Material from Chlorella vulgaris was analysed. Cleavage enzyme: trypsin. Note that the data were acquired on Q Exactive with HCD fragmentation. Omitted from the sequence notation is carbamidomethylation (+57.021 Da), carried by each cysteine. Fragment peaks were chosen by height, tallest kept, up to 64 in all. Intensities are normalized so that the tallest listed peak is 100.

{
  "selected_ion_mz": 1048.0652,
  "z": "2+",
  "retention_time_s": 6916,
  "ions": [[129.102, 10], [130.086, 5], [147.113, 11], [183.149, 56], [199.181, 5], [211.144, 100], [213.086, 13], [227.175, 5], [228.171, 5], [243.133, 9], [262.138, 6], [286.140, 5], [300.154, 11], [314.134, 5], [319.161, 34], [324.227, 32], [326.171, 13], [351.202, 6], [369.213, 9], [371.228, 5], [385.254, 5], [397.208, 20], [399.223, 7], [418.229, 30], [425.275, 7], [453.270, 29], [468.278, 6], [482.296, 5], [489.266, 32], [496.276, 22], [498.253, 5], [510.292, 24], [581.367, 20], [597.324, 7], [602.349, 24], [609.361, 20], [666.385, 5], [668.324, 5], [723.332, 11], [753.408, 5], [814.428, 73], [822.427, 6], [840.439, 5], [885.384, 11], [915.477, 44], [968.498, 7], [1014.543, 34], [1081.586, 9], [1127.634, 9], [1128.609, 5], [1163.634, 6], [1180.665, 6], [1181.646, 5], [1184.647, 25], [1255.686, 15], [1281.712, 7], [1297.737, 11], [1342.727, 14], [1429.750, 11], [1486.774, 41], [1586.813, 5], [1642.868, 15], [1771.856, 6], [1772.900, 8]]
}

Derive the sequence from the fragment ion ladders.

Taking the precursor at m/z 1048.0652 with its charge of 2+, we get a neutral mass of 2094.116 Da.

With water plus a proton (19.018) as the starting point, the y ladder from the C-terminus reads:
y1 147.113: +128.095 = K
y2 262.138: +115.025 = D
y3 319.161: +57.023 = G
y4 418.229: +99.068 = V
y5 489.266: +71.037 = A
y6 602.349: +113.083 = L/I
y8 814.428: +212.079 = a gap (could be D + P, in either order)
y9 915.477: +101.049 = T
y10 1014.543: +99.066 = V
y11 1127.634: +113.091 = L/I
y12 1184.647: +57.013 = G
y13 1255.686: +71.039 = A
y14 1342.727: +87.041 = S
y15 1429.750: +87.023 = S
y16 1486.774: +57.024 = G
y? 1642.868: +156.094 = a gap (could be R, or G + V, in either order)
From the final y ion to the full peptide (MH+): 452.26 = an open gap

The b-ion series, read from the N-terminus, with a start of 1.007 (one proton):
b2 211.144: +210.137 = a gap (could be L/I + P, in either order)
b3 324.227: +113.083 = L/I
b4 453.270: +129.043 = E
b5 510.292: +57.022 = G
b6 609.361: +99.069 = V
b7 666.385: +57.024 = G
b8 753.408: +87.023 = S
b9 840.439: +87.031 = S
b? 968.498: +128.059 = a gap (could be Q, or A + G, in either order)
b? 1081.586: +113.088 = L/I
b? 1180.665: +99.079 = V
b? 1281.712: +101.047 = T

So far the sequence reads [210.137]LEGVGSSAGLVT[212.079]LAVGDK, with masses in place of the unread parts. Read L as L or I.

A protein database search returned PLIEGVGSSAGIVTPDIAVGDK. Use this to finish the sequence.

PL weighs 210.137, for the gap of 210.137.
PD weighs 212.080, for the gap of 212.079.
The peptide's calculated mass is 2094.121 Da.

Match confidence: confident, 99%
Fragment assignments: 129.102 -> y1-H2O; 130.086 -> y1-NH3; 147.113 -> y1; 183.149 -> a2; 199.181 -> int(LI-CO); 211.144 -> b2; 213.086 -> int(PD); 227.175 -> int(LI); 243.133 -> int(IE); 262.138 -> y2; 286.140 -> int(EGV); 300.154 -> int(IEG); 314.134 -> int(TPD); 319.161 -> y3; 324.227 -> b3; 326.171 -> int(PDI); 371.228 -> int(GIVT); 397.208 -> int(PDIA); 399.223 -> int(IEGV); 418.229 -> y4; 425.275 -> a4; 453.270 -> b4; 482.296 -> a5; 489.266 -> y5; 496.276 -> int(PDIAV); 510.292 -> b5; 581.367 -> a6; 602.349 -> y6; 609.361 -> b6; 666.385 -> b7; 753.408 -> b8; 814.428 -> y8; 822.427 -> b9-H2O; 840.439 -> b9; 915.477 -> y9; 968.498 -> b11; 1014.543 -> y10; 1081.586 -> b12; 1127.634 -> y11; 1180.665 -> b13; 1184.647 -> y12; 1255.686 -> y13; 1281.712 -> b14; 1342.727 -> y14; 1429.750 -> y15; 1486.774 -> y16; 1642.868 -> y18